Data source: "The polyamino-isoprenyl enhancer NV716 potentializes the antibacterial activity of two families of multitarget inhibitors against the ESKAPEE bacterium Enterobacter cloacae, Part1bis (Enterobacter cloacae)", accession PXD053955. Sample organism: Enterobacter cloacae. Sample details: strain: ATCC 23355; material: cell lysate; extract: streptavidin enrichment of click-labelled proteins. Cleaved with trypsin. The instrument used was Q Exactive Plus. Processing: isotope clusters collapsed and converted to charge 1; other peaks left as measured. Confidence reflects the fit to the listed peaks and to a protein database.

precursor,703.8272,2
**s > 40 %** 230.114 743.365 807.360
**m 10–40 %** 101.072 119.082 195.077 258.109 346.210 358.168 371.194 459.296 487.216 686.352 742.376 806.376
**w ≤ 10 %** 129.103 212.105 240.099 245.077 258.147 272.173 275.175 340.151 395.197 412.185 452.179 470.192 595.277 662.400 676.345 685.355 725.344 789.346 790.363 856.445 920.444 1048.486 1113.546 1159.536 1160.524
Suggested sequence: TQQEIPN(+0.98)AETM(+15.99)K
P(correct): 0.98
Competing matches: none
Theoretical neutral mass: 1405.6395 Da
Precursor mass error: +0.2 ppm
Intensity explained: 62%
Stretches of unproven order: T1-Q2, Q3-E4, P6-N7, A8-E9, T10-K12
Ions assigned: y3 = 395.197, y5 = 595.277, y7 = 807.360, y8 = 920.444, b2 = 230.114, b4 = 487.216, y1-H2O = 129.103, y7-CH4SO = 743.365, y7-H2O = 789.346, y8-CH4SO = 856.445, y10-CH4SO = 1113.546, y10-H2O = 1159.536, y10-NH3 = 1160.524, b2-H2O = 212.105, b4-NH3 = 470.192, int(QE-H2O) = 240.099, int(QE) = 258.109, int(QEI) = 371.194, imm. Q = 101.072